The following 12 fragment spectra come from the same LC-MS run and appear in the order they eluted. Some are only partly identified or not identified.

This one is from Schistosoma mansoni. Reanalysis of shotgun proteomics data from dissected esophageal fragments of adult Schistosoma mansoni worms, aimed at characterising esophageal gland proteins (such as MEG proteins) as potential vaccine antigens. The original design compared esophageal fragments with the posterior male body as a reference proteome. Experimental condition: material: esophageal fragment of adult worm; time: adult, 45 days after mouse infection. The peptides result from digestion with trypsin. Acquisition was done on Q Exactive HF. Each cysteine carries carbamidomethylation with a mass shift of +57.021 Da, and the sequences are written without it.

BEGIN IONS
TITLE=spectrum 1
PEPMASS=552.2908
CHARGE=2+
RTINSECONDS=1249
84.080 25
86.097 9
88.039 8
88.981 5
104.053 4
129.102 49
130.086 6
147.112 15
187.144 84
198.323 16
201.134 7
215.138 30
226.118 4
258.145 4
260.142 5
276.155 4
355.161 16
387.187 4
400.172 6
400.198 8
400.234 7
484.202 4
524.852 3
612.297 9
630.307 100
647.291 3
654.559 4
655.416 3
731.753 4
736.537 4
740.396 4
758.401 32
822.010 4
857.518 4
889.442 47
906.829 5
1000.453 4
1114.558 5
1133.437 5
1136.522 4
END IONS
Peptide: TLMKPQEEK
Estimated probability: 0.99
Error: -2.0 ppm | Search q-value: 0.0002
Ion assignments: 630.307 is y5; 187.144 is a2; 129.102 is y1-18; 889.442 is y7; 758.401 is y6; 215.138 is b2; 84.080 is immonium K-17; 355.161 is internal-PQE; 147.112 is y1; 86.097 is immonium L/I; 612.297 is y5-18; 130.086 is y1-17; 260.142 is internal-MK; 484.202 is internal-PQEE; 276.155 is y2; 104.053 is immonium M; 226.118 is internal-PQ; 258.145 is y2-18; 740.396 is y6-18; 387.187 is y3-18

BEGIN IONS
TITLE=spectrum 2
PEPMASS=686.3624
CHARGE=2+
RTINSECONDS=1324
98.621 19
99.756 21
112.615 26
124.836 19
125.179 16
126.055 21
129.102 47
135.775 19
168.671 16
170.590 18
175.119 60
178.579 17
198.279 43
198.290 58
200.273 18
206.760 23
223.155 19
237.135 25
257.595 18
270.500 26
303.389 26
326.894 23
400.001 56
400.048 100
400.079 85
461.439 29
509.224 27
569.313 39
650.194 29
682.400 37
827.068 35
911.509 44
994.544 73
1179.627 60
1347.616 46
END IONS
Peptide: KGGAM(+15.99)QTISAVHR
Estimated probability: 0.90
Error: +1.0 ppm | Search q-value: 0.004 | Protein: Paramyosin (A0A3Q0KIL4)
Ion assignments: 994.544 is y9-64; 175.119 is y1; 1179.627 is y12-64; 911.509 is y8; 569.313 is y5; 682.400 is y6

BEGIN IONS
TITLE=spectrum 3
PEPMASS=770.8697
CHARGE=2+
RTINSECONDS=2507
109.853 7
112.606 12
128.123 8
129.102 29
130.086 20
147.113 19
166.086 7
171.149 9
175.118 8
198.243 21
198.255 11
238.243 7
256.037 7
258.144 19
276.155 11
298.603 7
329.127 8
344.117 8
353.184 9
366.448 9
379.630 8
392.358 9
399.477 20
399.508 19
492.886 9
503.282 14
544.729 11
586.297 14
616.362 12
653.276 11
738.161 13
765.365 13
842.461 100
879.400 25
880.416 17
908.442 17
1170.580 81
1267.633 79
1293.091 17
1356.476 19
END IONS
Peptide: EGSPPACPELNIEK
Estimated probability: 0.99
Error: +0.6 ppm | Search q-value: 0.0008 | Protein: AD domain-containing protein (A0A3Q0KDD1)
Ion assignments: 842.461 is y7; 1170.580 is y10; 1267.633 is y11; 129.102 is y1-18; 130.086 is y1-17; 258.144 is y2-18; 147.113 is y1; 503.282 is y4; 616.362 is y5; 276.155 is y2; 353.184 is internal-SPPA; 329.127 is internal-PAC

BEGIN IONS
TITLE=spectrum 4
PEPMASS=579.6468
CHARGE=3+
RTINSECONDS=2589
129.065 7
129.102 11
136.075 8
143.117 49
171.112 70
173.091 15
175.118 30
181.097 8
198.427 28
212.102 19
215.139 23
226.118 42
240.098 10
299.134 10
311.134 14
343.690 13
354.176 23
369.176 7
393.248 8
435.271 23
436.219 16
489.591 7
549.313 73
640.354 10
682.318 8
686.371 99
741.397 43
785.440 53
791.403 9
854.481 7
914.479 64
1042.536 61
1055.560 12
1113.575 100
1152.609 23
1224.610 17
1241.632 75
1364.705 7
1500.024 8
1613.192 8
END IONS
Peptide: EIQTIPSNITNTHIR
Estimated probability: 0.90
Error: -1.8 ppm | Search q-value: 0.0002 | Protein: Titin (A0A5K4F423)
Ion assignments: 741.397 is y6; 175.118 is y1; 1152.609 is y10; 215.139 is a2; 1055.560 is y9; 640.354 is y5; 854.481 is y7
Probably mixed in: VATPQQAQEVHNFLR, 3+, precursor 579.97. Ions: 171.112 is b2; 435.271 is y3; 549.313 is y4; 686.371 is y5; 785.440 is y6; 914.479 is y7; 1042.536 is y8; 1113.575 is y9; 1241.632 is y10

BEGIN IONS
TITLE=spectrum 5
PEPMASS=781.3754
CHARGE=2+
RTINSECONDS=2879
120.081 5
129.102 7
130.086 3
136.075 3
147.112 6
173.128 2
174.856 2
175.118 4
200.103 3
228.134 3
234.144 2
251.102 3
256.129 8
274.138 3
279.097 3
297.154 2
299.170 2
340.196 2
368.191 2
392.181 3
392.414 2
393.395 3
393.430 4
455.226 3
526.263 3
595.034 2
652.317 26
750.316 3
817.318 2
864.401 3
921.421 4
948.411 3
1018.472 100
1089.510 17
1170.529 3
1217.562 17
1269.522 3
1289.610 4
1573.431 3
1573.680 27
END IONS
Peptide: SSVAGAAPGPDWAYGR
Estimated probability: 0.99
Error: +2.7 ppm | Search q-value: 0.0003 | Protein: Amine oxidase (A0A3Q0KSH7)
Ion assignments: 1018.472 is y9; 652.317 is y5; 1217.562 is y12; 1089.510 is y10; 256.129 is b3-18; 921.421 is y8; 175.118 is y1; 455.226 is b6-18; 200.103 is internal-AGA; 750.316 is y6-17; 136.075 is immonium Y; 274.138 is b3; 864.401 is y7; 228.134 is internal-VAG; 526.263 is b7-18; 297.154 is internal-GAAP; 299.170 is internal-VAGA

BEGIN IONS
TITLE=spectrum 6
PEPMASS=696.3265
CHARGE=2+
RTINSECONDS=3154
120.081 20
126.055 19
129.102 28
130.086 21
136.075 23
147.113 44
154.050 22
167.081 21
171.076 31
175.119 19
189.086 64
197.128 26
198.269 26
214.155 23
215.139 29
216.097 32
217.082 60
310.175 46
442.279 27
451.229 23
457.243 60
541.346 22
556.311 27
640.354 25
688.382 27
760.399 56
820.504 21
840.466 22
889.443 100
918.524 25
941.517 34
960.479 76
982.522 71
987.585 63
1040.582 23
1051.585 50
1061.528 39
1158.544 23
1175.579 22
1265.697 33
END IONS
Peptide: SENTAEGFVFYK
Estimated probability: 0.99
Error: -1.5 ppm | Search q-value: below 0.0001 | Protein: 14-3-3 protein, putative (G4LWW0)
Ion assignments: 889.443 is y7; 960.479 is y8; 189.086 is a2; 457.243 is y3; 217.082 is b2; 760.399 is y6; 310.175 is y2; 147.113 is y1; 1061.528 is y9; 216.097 is internal-NT; 129.102 is y1-18; 556.311 is y4; 1158.544 is y10-17; 136.075 is immonium Y; 1175.579 is y10; 130.086 is y1-17; 120.081 is immonium F

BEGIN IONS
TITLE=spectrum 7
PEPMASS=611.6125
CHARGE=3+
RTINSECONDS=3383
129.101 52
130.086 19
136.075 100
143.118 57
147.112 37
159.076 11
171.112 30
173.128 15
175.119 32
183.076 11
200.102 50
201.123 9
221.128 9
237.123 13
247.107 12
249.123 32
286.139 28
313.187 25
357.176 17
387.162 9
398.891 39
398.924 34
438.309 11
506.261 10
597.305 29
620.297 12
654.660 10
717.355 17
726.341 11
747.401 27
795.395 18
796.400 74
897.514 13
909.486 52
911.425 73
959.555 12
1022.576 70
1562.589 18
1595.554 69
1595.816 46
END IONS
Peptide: AVDALSDSYGQEWTYK
Estimated probability: 0.90
Error: -5.9 ppm | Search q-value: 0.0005 | Protein: Sodium/potassium-transporting ATPase subunit alpha (G4VGA5)
Ion assignments: 136.075 is immonium Y; 911.425 is y7; 143.118 is a2; 129.101 is y1-18; 147.112 is y1; 171.112 is b2; 597.305 is y4; 286.139 is b3; 130.086 is y1-17; 357.176 is b4; 726.341 is y5

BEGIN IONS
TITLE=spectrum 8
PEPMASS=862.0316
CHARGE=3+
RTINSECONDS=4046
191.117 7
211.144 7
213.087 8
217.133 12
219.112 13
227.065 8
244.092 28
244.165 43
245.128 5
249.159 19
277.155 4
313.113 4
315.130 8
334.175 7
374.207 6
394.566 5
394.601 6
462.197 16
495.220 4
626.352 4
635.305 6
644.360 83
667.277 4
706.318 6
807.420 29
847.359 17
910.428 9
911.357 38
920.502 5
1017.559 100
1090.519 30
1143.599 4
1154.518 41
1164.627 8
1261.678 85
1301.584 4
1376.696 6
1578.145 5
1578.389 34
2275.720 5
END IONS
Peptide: IYGAEEEDM(+15.99)TQFPM(+15.99)FQFEDPK
Estimated probability: 0.90
Error: -3.6 ppm | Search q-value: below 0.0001 | Protein: ATP synthase-coupling factor 6, mitochondrial (A0A3Q0KUT8)
Ion assignments: 244.165 is y2; 1154.518 is y9; 1090.519 is y9-64; 249.159 is a2; 910.428 is y7; 334.175 is b3; 635.305 is y5; 706.318 is y11-18(2+); 277.155 is b2; 1301.584 is y10
Probably mixed in: FAQDPFPLYPGETLK, 2+, precursor 861.94. Ions: 219.112 is b2; 462.197 is b4; 644.360 is y6; 807.420 is y7; 920.502 is y8; 1017.559 is y9; 1164.627 is y10; 1261.678 is y11

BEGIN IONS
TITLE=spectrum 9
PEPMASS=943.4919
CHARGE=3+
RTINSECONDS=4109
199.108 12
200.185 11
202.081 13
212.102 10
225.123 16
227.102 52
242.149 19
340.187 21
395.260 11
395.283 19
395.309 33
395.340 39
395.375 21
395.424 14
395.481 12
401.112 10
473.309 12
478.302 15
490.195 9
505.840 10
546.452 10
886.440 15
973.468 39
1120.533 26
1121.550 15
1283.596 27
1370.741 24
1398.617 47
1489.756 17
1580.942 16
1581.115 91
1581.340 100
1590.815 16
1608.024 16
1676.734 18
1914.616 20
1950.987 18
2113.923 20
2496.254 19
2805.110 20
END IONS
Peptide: IQPELTTNEVITSHDSSTNGLIAFIK
Estimated probability: 0.60
Ion assignments: 242.149 is b2; 1489.756 is y14; 1590.815 is y15; 225.123 is b2-17; 478.302 is y4

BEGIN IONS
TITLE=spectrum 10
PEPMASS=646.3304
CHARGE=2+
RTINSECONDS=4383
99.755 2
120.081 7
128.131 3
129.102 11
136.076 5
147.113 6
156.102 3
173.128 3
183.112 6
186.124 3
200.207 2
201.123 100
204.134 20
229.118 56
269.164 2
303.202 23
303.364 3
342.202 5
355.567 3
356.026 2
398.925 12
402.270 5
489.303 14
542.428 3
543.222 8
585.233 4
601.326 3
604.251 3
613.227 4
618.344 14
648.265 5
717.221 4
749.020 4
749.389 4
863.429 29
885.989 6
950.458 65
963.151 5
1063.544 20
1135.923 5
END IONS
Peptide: DLLSNMESVVGK
Estimated probability: 0.99
Error: -2.1 ppm | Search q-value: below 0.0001 | Protein: Caprin-1 (G4VEP8)
Ion assignments: 201.123 is a2; 950.458 is y9; 229.118 is b2; 863.429 is y8; 303.202 is y3; 1063.544 is y10; 204.134 is y2; 618.344 is y6; 489.303 is y5; 129.102 is y1-18; 147.113 is y1; 402.270 is y4; 342.202 is b3; 749.389 is y7; 186.124 is y2-18

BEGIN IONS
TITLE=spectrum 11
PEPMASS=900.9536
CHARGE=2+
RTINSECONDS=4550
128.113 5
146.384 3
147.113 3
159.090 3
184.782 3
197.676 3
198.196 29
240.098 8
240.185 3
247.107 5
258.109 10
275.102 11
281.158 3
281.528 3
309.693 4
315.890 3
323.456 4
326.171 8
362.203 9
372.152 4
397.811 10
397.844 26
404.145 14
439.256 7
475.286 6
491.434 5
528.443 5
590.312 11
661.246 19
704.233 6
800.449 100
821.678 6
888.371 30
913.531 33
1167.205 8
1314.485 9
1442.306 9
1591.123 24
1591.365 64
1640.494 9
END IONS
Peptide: (-17.03)-QYEQENIIPLDLSQK
Estimated probability: 0.99
Error: -0.8 ppm | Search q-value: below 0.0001
Ion assignments: 800.449 is y7; 913.531 is y8; 888.371 is b7; 661.246 is b5; 404.145 is b3; 275.102 is b2; 590.312 is y5; 258.109 is internal-EQ; 362.203 is y3; 326.171 is internal-PLD; 240.098 is internal-EQ-18; 439.256 is internal-IPLD; 475.286 is y4; 247.107 is a2; 372.152 is internal-QEN; 147.113 is y1

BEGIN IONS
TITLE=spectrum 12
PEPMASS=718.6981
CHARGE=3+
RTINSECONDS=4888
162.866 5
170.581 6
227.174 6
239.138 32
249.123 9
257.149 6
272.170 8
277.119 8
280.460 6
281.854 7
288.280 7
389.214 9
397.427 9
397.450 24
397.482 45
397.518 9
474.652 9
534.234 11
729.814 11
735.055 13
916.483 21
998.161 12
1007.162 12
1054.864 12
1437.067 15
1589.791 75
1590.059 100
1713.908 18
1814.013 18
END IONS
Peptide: (+42.01)-TLFTSGTQNVFNSVNIGANK
Estimated probability: 0.60
Ion assignments: 239.138 is b2-18; 916.483 is y9; 389.214 is y4; 257.149 is b2